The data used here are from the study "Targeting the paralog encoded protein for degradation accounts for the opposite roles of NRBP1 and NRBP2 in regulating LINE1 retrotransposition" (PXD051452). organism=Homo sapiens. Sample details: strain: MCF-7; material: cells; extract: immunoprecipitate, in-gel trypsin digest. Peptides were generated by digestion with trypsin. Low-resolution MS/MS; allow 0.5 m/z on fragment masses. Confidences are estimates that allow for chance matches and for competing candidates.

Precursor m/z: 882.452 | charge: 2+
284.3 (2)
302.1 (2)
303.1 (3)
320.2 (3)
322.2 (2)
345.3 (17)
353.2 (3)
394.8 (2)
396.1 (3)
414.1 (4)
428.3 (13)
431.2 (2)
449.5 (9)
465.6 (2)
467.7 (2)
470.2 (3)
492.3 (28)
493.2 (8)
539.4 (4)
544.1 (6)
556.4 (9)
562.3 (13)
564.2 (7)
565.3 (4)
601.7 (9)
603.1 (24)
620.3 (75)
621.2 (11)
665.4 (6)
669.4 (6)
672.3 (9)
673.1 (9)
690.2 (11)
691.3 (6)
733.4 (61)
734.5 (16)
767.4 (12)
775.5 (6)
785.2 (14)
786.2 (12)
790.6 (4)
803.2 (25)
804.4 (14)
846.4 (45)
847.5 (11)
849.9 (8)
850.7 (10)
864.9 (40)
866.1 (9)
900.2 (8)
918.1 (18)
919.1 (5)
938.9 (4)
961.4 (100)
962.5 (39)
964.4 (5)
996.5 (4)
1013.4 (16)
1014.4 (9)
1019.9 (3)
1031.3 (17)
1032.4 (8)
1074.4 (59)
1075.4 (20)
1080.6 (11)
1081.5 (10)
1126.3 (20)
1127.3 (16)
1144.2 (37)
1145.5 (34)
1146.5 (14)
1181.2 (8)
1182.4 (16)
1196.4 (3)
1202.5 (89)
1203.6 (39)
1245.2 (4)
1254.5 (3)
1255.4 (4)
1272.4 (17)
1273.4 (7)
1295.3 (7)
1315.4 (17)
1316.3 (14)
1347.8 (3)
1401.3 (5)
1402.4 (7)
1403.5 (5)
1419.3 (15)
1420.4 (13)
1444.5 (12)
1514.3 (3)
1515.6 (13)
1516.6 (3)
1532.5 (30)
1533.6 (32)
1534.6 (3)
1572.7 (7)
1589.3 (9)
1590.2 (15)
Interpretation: W[Dioxidation]TELGALDILQM[Oxidation]LGR
Chance of being right: 90%
Theoretical neutral mass: 1762.8924 Da
Backbone bonds with an ion: 12 of 14
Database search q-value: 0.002
Species: Homo sapiens
Residues whose order the peaks leave open: W1-T2, G14-R15
Explained peaks:
b2-18: 302.1
b2: 320.2
y3: 345.3
b3-18: 431.2
y4: 492.3
y4 iso1: 493.2
b4-18: 544.1
b4: 562.3
y11^2+: 601.7
y5-17: 603.1
y5: 620.3
y5 iso1: 621.2
b6-18: 672.3
b6: 690.2
b6 iso1: 691.3
y6: 733.4
y6 iso1: 734.5
b7-18: 785.2
b7: 803.2
b7 iso1: 804.4
y7: 846.4
y7 iso1: 847.5
b8-18: 900.2
b8: 918.1
b8 iso1: 919.1
y8: 961.4
y8 iso1: 962.5
b9-18: 1013.4
b9-18 iso1: 1014.4
b9: 1031.3
b9 iso1: 1032.4
y9: 1074.4
y9 iso1: 1075.4
b10-18: 1126.3
b10-18 iso1: 1127.3
b10: 1144.2
y10: 1145.5
y10 iso1: 1146.5
y11: 1202.5
y11 iso1: 1203.6
b11-18: 1254.5
b11-17: 1255.4
b11: 1272.4
b11 iso1: 1273.4
y12: 1315.4
y12 iso1: 1316.3
b12-17: 1402.4
b12-17 iso1: 1403.5
y13: 1444.5
b13-17: 1515.6
b13-17 iso1: 1516.6
b13: 1532.5
b13 iso1: 1533.6
b14-17: 1572.7